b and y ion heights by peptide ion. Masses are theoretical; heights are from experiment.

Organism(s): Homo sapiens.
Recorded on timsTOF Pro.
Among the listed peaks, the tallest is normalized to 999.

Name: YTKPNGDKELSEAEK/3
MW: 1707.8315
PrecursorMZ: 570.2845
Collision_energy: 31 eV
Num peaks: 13
265.118 266 b2
276.155 999 y2
347.193 670 y3
517.251 468 b9^2
563.267 404 y5
658.820 436 y12^2
661.330 510 b6
676.351 117 y6
722.868 234 y13^2
773.391 393 y14^2
776.357 276 b7
805.394 117 y7
1105.537 287 y10

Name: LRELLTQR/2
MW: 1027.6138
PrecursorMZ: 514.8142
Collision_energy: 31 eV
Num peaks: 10
303.178 115 y2
399.235 999 b3
404.225 407 y3
512.319 389 b4
517.309 530 y4
625.403 195 b5
630.393 212 y5
726.451 460 b6
759.436 513 y6
854.509 230 b7

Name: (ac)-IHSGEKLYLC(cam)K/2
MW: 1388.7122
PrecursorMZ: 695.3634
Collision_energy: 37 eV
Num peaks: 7
420.228 193 y3
437.214 303 b4
583.291 121 y4
694.352 155 b6
696.375 999 y5
807.436 91 b7
970.499 163 b8